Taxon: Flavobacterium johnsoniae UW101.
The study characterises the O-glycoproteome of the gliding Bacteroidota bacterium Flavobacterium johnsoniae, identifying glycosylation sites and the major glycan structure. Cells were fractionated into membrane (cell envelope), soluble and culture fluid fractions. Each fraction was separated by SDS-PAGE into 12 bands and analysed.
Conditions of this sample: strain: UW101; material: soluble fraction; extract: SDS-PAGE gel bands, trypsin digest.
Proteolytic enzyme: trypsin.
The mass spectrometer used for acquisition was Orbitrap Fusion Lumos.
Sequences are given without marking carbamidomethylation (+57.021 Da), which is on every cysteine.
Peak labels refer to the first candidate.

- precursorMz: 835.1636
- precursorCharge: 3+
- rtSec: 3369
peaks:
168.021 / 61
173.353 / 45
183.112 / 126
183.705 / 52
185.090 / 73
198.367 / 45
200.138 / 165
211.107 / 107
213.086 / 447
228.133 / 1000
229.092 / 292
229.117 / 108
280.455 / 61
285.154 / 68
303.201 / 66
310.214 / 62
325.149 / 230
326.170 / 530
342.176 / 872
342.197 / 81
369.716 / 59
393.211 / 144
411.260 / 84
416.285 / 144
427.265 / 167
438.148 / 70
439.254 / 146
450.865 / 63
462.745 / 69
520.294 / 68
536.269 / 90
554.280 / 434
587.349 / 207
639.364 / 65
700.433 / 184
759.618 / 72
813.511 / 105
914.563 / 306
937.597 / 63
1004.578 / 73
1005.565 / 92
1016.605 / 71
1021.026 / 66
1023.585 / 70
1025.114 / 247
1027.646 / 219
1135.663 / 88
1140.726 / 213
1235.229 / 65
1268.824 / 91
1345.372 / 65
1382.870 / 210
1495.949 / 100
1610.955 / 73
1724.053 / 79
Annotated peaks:
| m/z | ion |
|---|---|
| 303.201 | y3 +GVK |
| 416.285 | y4 +L |
| 587.349 | y6 +GN |
| 700.433 | y7 +L |
| 813.511 | y8 +L |
| 914.563 | y9 +T |
| 1027.646 | y10 +I |
| 1140.726 | y11 +L |
| 1268.824 | y12 +K |
| 1382.870 | y13 +N |
| 1495.949 | y14 +I |
| 1724.053 | y16 +ID |
| 1025.114 | y19²⁺ +PDI |
| 228.133 | b2 +IN |
| 342.176 | b3 +N |
| 1016.605 | y19-NH3²⁺ |
| 211.107 | b2-NH3 |
| 325.149 | b3-NH3 |
| 200.138 | a2 |
| 185.090 | internal PD-CO |
| 213.086 | internal PD |
| 229.092 | internal NN |
| 229.117 | internal DI |
| 285.154 | internal LGN |
| 326.170 | internal IPD |
| 439.254 | internal IPDI |
| 554.280 | internal PDIID |
Top hit: INNIPDIIDINKLITLLGNLGVK (prob. 0.99)
Formula: C114H199N29O33 | Theoretical neutral mass: 2502.4785 Da | Precursor mass error: -3.8 ppm | Matched intensity: 76% | Bonds covered: 15 of 22 | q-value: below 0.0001 | Source protein: UDP-N-acetylglucosamine 1-carboxyvinyltransferase (murA, A5FNP8) | Position in protein: 41-63 | Organism: Flavobacterium johnsoniae | Precursor neutral mass: 2502.469 Da | Order taken from the database: I1-N2, P5-I7, I8-D9, G18-N19, G21-K23